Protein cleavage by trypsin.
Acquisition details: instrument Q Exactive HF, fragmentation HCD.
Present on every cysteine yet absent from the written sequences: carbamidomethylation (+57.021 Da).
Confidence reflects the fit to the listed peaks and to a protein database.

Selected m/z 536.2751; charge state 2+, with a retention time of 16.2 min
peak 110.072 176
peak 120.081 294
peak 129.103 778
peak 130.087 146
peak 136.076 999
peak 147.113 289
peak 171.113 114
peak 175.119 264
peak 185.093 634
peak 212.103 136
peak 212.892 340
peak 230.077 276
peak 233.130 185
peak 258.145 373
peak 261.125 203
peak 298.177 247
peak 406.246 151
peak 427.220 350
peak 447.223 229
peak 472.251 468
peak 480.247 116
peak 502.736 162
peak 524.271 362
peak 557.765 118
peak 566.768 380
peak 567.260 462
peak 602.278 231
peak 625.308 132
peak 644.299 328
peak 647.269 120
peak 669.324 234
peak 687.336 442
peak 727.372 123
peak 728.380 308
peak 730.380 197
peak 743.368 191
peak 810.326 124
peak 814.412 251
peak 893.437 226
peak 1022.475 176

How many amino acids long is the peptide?
11 residues in total.

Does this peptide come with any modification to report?
Nope.

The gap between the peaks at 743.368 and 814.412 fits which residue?
Gap of 71.044 observed, consistent with residue mass 71.037 for alanine (A).

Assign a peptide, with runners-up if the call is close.
SGIAVGDPEAR
Chance of being right: 99%

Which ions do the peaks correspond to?
y4 472.251, b3 258.145, y6 644.299, y1 175.119, y8 814.412, y7 743.368

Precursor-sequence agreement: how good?
The computed m/z is 536.2751; the error is therefore 0.0 ppm.

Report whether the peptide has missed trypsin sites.
None present.

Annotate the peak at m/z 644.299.
The peak at m/z 644.299 belongs to y6, i.e. the last 6 residues (GDPEAR), charge 1+.

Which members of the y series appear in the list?
y1, y4, y6, y7 and y8.